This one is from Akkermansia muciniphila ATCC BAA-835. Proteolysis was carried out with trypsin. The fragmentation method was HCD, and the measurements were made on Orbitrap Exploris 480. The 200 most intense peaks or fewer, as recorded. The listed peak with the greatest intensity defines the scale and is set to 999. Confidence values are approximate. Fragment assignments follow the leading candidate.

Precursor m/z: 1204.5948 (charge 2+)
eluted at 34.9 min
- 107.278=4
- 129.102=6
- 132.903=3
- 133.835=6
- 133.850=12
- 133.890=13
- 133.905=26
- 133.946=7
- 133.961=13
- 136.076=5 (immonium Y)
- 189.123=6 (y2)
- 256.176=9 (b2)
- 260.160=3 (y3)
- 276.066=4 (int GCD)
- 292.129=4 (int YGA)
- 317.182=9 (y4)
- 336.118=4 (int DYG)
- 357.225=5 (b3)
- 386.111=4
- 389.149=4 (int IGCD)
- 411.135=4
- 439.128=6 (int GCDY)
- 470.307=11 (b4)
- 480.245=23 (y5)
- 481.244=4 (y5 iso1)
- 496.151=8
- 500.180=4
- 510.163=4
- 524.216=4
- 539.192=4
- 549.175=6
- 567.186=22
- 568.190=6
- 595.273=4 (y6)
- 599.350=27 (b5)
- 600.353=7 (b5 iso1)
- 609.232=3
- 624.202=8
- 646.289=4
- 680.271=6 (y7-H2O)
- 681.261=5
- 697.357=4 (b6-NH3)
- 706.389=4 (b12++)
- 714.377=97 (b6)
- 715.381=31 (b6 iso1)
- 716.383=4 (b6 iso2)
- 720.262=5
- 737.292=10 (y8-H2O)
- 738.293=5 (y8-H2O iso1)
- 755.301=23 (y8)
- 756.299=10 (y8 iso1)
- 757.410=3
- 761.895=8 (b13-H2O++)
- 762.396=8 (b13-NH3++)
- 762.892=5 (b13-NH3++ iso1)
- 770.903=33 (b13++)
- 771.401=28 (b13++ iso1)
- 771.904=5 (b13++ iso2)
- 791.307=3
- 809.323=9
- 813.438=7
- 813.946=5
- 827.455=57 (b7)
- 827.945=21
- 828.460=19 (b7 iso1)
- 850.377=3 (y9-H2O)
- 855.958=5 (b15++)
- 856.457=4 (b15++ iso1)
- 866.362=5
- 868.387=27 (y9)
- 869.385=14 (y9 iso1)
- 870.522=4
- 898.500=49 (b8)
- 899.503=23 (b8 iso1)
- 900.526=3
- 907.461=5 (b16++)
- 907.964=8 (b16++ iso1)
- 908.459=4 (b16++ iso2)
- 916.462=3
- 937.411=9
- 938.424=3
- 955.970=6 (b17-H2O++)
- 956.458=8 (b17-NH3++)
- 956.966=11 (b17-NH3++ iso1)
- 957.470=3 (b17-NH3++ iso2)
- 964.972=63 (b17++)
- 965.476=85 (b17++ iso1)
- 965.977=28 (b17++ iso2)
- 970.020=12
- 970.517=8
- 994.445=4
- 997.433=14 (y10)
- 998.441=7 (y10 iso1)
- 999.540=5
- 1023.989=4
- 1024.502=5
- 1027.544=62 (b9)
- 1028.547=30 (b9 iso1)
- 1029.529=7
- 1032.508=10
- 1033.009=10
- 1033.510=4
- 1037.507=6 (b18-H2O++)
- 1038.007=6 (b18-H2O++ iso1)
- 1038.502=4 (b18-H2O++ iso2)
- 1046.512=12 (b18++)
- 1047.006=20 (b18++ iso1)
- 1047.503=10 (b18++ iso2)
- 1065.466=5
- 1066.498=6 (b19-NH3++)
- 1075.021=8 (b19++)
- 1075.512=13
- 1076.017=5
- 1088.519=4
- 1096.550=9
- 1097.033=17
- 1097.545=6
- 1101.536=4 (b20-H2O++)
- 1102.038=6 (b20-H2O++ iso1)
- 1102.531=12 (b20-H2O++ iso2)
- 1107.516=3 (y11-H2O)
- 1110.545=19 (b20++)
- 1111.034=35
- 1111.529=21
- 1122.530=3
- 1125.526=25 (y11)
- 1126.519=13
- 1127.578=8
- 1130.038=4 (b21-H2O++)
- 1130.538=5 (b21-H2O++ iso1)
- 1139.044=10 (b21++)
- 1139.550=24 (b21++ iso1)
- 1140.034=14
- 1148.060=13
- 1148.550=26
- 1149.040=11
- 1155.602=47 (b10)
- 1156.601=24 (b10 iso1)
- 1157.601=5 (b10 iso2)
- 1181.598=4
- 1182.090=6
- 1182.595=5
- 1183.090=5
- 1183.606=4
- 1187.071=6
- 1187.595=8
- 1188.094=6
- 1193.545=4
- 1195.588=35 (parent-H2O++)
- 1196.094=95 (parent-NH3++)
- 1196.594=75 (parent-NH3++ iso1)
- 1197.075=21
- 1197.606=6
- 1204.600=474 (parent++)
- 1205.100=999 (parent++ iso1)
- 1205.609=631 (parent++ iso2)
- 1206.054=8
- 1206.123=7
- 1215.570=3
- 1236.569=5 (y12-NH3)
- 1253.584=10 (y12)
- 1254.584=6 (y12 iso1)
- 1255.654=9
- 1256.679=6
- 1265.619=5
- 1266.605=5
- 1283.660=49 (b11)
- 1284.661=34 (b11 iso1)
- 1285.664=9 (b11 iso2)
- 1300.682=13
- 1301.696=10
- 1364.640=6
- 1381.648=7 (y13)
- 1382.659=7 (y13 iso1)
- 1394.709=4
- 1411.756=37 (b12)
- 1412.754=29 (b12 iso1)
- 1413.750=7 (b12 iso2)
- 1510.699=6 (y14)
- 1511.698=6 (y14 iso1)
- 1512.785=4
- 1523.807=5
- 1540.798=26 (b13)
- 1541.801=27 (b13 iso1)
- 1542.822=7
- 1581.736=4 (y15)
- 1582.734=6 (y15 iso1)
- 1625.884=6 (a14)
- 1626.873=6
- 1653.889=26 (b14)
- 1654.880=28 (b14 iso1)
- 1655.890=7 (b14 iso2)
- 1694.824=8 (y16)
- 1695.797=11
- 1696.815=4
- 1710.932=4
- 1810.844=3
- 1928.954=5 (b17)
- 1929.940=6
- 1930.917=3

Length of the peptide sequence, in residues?
22 residues in total.

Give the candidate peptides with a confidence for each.
RVTLEDLAEQQKEIGCDYGAGI
Probability correct: 99%

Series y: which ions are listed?
y2, y3, y4, y5, y6, y8, y9, y10, y11, y12, y13, y14, y15 and y16.

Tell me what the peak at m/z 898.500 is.
The peak at m/z 898.500 is b8: the first 8 residues (RVTLEDLA), charge 1+.